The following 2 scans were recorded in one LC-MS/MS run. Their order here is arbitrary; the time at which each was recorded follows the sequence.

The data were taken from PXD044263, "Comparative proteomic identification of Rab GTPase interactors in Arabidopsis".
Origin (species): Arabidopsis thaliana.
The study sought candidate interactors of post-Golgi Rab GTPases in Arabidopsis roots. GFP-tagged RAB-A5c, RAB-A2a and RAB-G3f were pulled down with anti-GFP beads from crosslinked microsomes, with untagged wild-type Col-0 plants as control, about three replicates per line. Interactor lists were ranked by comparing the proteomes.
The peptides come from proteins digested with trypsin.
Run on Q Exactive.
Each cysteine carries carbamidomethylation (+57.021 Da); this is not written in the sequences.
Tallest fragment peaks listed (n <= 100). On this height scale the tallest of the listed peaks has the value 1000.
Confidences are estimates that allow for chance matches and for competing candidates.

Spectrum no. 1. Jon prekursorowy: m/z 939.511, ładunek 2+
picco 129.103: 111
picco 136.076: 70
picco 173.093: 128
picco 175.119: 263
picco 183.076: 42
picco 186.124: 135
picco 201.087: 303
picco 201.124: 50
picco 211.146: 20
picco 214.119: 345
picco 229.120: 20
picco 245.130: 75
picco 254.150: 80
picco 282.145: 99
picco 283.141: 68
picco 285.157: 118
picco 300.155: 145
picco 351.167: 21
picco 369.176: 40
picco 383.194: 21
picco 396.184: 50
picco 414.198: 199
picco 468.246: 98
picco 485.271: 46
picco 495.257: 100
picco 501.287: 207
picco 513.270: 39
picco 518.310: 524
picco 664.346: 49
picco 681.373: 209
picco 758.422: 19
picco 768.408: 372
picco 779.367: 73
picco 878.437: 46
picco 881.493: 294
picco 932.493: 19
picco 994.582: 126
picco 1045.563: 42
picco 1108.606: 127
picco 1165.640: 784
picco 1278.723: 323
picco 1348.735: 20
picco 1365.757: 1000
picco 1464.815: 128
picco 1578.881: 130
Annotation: 136.076 = Imm-Y | 173.093 = a2 | 175.119 = y1 | 183.076 = b2-H2O | 186.124 = VN-CO internal | 201.087 = b2 | 201.124 = SL internal | 214.119 = VN internal | 245.130 = PF internal | 282.145 = b3-H2O | 285.157 = AVN internal | 300.155 = b3 | 396.184 = b4-H2O | 414.198 = b4 | 485.271 = a5 | 495.257 = b5-H2O | 501.287 = y4-NH3 | 513.270 = b5 | 518.310 = y4 | 664.346 = y5-NH3 | 681.373 = y5 | 768.408 = y6 | 881.493 = y7 | 994.582 = y8 | 1108.606 = y9 | 1165.640 = y10 | 1278.723 = y11 | 1348.735 = y12-NH3 | 1365.757 = y12 | 1464.815 = y13 | 1578.881 = y14
Candidates, best first:
1. EAVNVSLGNLLSYPFVR (prob. 99%)
Retention time: 97.2 min

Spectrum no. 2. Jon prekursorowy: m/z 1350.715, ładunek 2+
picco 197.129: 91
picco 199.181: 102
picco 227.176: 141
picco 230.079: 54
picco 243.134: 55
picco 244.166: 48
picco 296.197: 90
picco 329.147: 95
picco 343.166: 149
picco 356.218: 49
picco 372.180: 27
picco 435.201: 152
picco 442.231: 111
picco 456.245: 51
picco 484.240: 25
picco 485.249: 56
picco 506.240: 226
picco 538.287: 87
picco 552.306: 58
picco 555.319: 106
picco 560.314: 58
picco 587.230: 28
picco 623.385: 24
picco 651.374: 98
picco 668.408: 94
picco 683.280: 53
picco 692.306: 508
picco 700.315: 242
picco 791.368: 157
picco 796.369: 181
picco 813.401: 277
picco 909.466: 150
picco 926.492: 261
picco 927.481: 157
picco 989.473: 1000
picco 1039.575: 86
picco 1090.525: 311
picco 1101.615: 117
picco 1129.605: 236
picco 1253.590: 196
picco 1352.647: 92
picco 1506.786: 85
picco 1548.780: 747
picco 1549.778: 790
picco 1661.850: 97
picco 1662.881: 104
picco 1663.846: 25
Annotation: 197.129 = PV internal | 199.181 = a2 | 227.176 = b2 | 230.079 = DN internal | 243.134 = EL internal | 296.197 = PVV internal | 329.147 = DNV internal | 356.218 = ELL internal | 372.180 = EEL internal | 435.201 = y3 | 442.231 = IDNV internal | 456.245 = LIDN internal | 484.240 = PTVGE internal | 506.240 = y4 | 552.306 = b5-NH3 | 560.314 = PVVYT internal | 651.374 = b6-NH3 | 668.408 = b6 | 692.306 = y6 | 791.368 = y7 | 909.466 = b8-NH3 | 926.492 = b8 | 989.473 = y9 | 1039.575 = b9 | 1090.525 = y10 | 1253.590 = y11 | 1352.647 = y12 | 1548.780 = y14 | 1549.778 = y14 iso1 | 1661.850 = y15
Candidates, best first:
1. LLIDNVEELLPVVYTPTVGEACQK (prob. 99%)
Retention time: 98.9 min